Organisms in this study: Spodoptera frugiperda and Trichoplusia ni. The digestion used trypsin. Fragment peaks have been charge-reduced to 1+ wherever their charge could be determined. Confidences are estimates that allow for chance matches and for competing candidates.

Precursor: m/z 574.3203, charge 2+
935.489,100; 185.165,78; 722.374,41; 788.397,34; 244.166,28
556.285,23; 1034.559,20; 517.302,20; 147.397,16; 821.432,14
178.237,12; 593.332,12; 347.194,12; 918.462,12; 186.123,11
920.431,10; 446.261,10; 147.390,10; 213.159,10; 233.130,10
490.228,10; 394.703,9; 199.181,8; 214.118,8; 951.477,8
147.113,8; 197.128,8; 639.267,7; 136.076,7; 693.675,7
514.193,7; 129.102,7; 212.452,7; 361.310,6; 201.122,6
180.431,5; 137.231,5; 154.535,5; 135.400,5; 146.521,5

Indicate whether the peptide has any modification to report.
Modifications to report: none.

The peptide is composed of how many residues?
Number of residues: 10.

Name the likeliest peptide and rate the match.
LVNVEFVAEK, probability 99%

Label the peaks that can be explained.
147.113 (y1+); 347.194 (y3+); 446.261 (y4+); 593.332 (y5+); 722.374 (y6+); 821.432 (y7+); 935.489 (y8+); 1034.559 (y9+); 213.159 (b2+); 129.102 (y1-H2O+); 918.462 (y8-NH3+); 185.165 (a2+); 186.123 (VN-CO internal); 214.118 (VN internal); 490.228 (NVEF internal)

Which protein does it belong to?
Hypoxia up-regulated protein 1 (LOC126910758, A0A9R0DNN6, Spodoptera frugiperda), residues 540 to 549 (not unique: other genes encoding it, 3).

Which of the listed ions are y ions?
y1, y3, y4, y5, y6, y7, y8 and y9.

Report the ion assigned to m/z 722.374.
The annotation at m/z 722.374 is y6+, which stands for the last 6 residues (EFVAEK), charge 1+.